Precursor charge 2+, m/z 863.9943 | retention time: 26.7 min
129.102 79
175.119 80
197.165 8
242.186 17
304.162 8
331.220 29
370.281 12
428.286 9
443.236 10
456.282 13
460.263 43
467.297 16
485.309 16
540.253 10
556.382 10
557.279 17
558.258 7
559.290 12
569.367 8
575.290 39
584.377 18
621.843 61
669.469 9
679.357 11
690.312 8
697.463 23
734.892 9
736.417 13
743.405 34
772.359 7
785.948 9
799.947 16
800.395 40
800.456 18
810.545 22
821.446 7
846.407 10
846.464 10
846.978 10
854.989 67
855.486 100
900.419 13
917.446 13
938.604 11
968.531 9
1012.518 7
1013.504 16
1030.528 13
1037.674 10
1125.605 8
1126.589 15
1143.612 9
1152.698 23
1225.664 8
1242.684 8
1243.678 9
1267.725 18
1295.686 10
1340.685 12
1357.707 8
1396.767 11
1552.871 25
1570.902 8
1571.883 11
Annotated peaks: 175.119 -> y1; 331.220 -> y2; 460.263 -> y3; 575.290 -> y4; 690.312 -> y5; 917.446 -> y7; 1030.528 -> y8; 1143.612 -> y9; 1242.684 -> y10; 621.843 -> y10²⁺; 1357.707 -> y11; 679.357 -> y11²⁺; 743.405 -> y12²⁺; 799.947 -> y13²⁺; 242.186 -> b2; 370.281 -> b3; 485.309 -> b4; 584.377 -> b5; 697.463 -> b6; 810.545 -> b7; 938.604 -> b8; 1037.674 -> b9; 1152.698 -> b10; 1267.725 -> b11; 1396.767 -> b12; 1552.871 -> b13; 443.236 -> y3-NH3; 557.279 -> y4-H2O; 558.258 -> y4-NH3; 772.359 -> y6-NH3; 900.419 -> y7-NH3; 1012.518 -> y8-H2O; 1013.504 -> y8-NH3; 1125.605 -> y9-H2O; 1126.589 -> y9-NH3; 1225.664 -> y10-NH3; 1340.685 -> y11-NH3; 734.892 -> y12-NH3²⁺; 467.297 -> b4-H2O; 556.382 -> a5; 669.469 -> a6; 854.989 -> precursor-H2O²⁺; 855.486 -> precursor-NH3²⁺; 456.282 -> int(LKDV); 800.456 -> y13²⁺+i; 1243.678 -> y10+i
Proposed peptides:
1) KLKDVLLQVDDERR - 99%
Chemical formula: C74H131N23O24 | Bonds covered: 13 of 13 | Taxon: Homo sapiens | Neutral mass: 1725.974 Da | Stretches of unproven order: none

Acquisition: The sample comes from Homo sapiens. The sample: clinical group: histologically normal; time: adult; material: natural killer cells; extract: basic reversed-phase peptide fractionation; method: basic reversed-phase fractionation, LTQ Orbitrap Elite; fraction: 09. The peptides come from proteins digested with trypsin. Frag. method: HCD.